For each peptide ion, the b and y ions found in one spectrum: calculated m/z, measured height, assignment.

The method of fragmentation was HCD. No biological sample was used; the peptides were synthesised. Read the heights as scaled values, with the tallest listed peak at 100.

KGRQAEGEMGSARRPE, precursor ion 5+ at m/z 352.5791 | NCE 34
148.0604,1 (y1)
171.6160,1 (b3^2)
235.6453,3 (b4^2)
245.1132,8 (y2)
271.1639,7 (b5^2)
279.1613,1 (y4^2)
286.1472,1 (b8^3)
314.6799,5 (y5^2)
335.6852,5 (b6^2)
342.2248,1 (b3)
358.1959,9 (y6^2)
364.1959,17 (b7^2)
386.7067,100 (y7^2)
401.2143,4 (y3)
428.7172,13 (b8^2)
452.2269,29 (y8^2)
470.2834,1 (b4)
516.7482,1 (y9^2)
545.2589,1 (y10^2)
670.3631,2 (b6)
727.3846,4 (b7)

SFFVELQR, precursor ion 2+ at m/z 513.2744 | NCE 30
175.1190,7 (y1)
235.1077,42 (b2)
303.1775,5 (y2)
322.6899,1 (y5^2)
382.1761,15 (b3)
396.2242,4 (y6^2)
416.2616,16 (y3)
481.2445,1 (b4)
545.3042,61 (y4)
610.2871,1 (b5)
644.3726,62 (y5)
791.4410,100 (y6)
938.5094,1 (y7)

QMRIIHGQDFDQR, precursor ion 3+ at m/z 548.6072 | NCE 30
175.1190,10 (y1)
303.1775,100 (y2)
390.2209,21 (b6^2)
416.2075,4 (b3)
418.2045,4 (y3)
418.7316,12 (b7^2)
482.7609,9 (b8^2)
501.7230,12 (y8^2)
529.2915,9 (b4)
540.2744,24 (b9^2)
558.2651,2 (y9^2)
565.2729,16 (y4)
613.8086,2 (b10^2)
642.3755,44 (b5)
671.3221,55 (b11^2)
680.2998,21 (y5)
692.8577,2 (y11^2)
758.3779,2 (y12^2)
779.4345,19 (b6)
808.3584,7 (y6)
836.4559,5 (b7)
865.3799,44 (y7)
1002.4388,6 (y8)

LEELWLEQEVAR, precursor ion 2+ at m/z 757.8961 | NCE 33
175.1190,36 (y1)
243.1339,74 (b2)
246.1561,13 (y2)
372.1765,82 (b3)
474.2671,13 (y4)
485.2606,24 (b4)
515.7695,6 (y8^2)
602.3256,29 (y5)
671.3399,28 (b5)
701.3541,19 (y11^2)
731.3682,71 (y6)
844.4523,100 (y7)
913.4666,16 (b7)
1030.5316,99 (y8)
1143.6157,27 (y9)
1272.6583,24 (y10)

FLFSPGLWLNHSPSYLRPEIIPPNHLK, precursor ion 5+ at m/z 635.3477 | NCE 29
147.1128,4 (y1)
260.1969,4 (y2)
261.1598,99 (b2)
353.2057,72 (y6^2)
354.2098,7 (y9^3)
397.2558,6 (y3)
408.2282,15 (b3)
495.2602,11 (b4)
511.2987,4 (y4)
592.0052,7 (y15^3)
608.3515,39 (y5)
649.3344,3 (b6)
700.3615,2 (b12^2)
704.7165,4 (y18^3)
705.0388,8 (b18^3)
705.4042,100 (y6)
742.4112,11 (y19^3)
748.0530,2 (b19^3)
762.4185,3 (b7)
785.7477,2 (b20^3)
795.4617,2 (y13^2)
804.4376,20 (y20^3)
838.9778,4 (y14^2)
842.1323,4 (y21^3)
855.7933,4 (b22^3)
861.1395,14 (y22^3)
887.5042,40 (y15^2)
888.1442,4 (b23^3)
893.4904,45 (y23^3)
922.5010,11 (y24^3)
930.4776,3 (b16^2)
931.0201,32 (y16^2)
999.5496,3 (y17^2)
1056.5710,6 (y18^2)
1057.0546,5 (b18^2)
1157.6677,2 (y10)
1178.1179,2 (b20^2)

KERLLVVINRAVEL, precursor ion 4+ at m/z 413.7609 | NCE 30
132.1019,99 (y1)
320.7107,26 (b5^2)
370.2449,49 (b6^2)
407.9312,42 (b10^3)
414.2459,100 (b3)
419.7791,29 (b7^2)
431.6102,56 (b11^3)
464.6330,21 (b12^3)
507.6472,8 (b13^3)
527.3300,8 (b4)
611.3931,30 (b10^2)
640.4141,21 (b5)
646.9117,58 (b11^2)
696.4459,39 (b12^2)
739.4825,48 (b6)
838.5509,16 (b7)

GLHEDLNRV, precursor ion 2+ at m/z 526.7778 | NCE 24
171.1128,1 (b2)
274.1874,1 (y2)
308.1717,19 (b3)
388.2303,3 (y3)
437.2143,8 (b4)
441.7250,100 (y7^2)
468.2383,10 (b8^2)
498.2671,3 (y8^2)
501.3144,7 (y4)
552.2413,5 (b5)
616.3413,14 (y5)
665.3253,2 (b6)
745.3839,32 (y6)
779.3682,1 (b7)
882.4428,7 (y7)

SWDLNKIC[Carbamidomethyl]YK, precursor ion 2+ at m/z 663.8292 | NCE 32
147.1128,27 (y1)
274.1186,83 (b2)
310.1761,31 (y2)
389.1456,80 (b3)
413.2180,7 (y6^2)
469.7600,8 (y7^2)
470.2068,59 (y3)
502.2296,6 (b4)
527.2735,26 (y8^2)
583.2908,39 (y4)
616.2725,3 (b5)
620.3132,18 (y9^2)
711.3858,24 (y5)
744.3675,15 (b6)
825.4287,49 (y6)
857.4516,14 (b7)
938.5128,42 (y7)
1017.4822,9 (b8)
1053.5398,100 (y8)
1180.5455,2 (b9)

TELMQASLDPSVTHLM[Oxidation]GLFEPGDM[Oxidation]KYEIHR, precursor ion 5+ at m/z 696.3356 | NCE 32
175.1190,24 (y1)
231.0975,51 (b2)
312.1779,9 (y2)
344.1816,43 (b3)
421.2047,4 (y10^3)
423.2350,5 (y6^2)
425.2619,14 (y3)
475.2221,13 (b4)
496.7527,26 (y7^2)
554.3045,16 (y4)
603.2807,14 (b5)
631.3033,100 (y10^2)
674.3178,16 (b6)
717.3679,30 (y5)
736.0189,6 (y18^3)
761.3498,13 (b7)
798.0523,16 (y20^3)
830.4033,65 (y21^3)
845.4628,11 (y6)
854.4116,14 (y14^2)
868.7455,11 (y22^3)
927.9293,6 (y15^2)
935.4509,7 (y24^3)
984.4713,7 (y16^2)
992.4982,8 (y7)
1044.5106,6 (b19^2)
1053.0007,5 (y17^2)
1261.5994,24 (y10)

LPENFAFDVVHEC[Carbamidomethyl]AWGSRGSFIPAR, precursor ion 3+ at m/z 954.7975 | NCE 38
175.1190,100 (y1)
211.1441,52 (b2)
340.1867,20 (b3)
343.2088,65 (y3)
732.8619,33 (y13^2)
747.4148,18 (y7)
797.3832,26 (y14^2)
865.9127,44 (y15^2)
915.4468,38 (y16^2)
1022.4945,38 (y18^2)
1096.0287,31 (y19^2)
1131.5472,40 (y20^2)